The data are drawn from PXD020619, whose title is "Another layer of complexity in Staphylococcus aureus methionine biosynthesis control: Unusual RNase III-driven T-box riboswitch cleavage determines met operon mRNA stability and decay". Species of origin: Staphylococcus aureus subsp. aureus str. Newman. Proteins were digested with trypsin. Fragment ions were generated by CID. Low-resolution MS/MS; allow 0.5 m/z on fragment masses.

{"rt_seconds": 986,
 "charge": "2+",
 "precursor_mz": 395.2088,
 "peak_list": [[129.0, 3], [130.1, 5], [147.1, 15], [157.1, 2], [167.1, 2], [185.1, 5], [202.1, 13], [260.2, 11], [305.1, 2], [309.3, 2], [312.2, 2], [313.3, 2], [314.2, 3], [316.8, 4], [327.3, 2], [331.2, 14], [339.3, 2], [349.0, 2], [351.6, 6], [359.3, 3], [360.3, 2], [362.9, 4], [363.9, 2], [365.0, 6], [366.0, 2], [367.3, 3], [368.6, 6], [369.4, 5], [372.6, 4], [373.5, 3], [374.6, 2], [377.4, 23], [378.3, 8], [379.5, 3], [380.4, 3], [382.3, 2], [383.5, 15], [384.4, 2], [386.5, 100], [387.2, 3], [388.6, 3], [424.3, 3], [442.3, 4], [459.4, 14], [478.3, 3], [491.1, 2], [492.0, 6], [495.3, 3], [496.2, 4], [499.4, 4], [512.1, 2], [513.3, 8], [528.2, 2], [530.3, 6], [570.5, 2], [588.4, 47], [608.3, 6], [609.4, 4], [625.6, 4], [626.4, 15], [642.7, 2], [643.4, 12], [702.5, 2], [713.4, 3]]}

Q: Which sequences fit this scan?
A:
1. SNEQALK, 0.99

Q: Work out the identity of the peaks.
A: 386.5 = prec-H2O 2+ | 588.4 = y5 | 147.1 = y1 | 626.4 = b6-NH3 | 331.2 = b3 or y3 | 459.4 = y4 | 202.1 = b2 | 643.4 = b6 | 260.2 = y2 | 513.3 = b5-NH3 | 530.3 = b5 | 185.1 = b2-NH3 | 702.5 = y6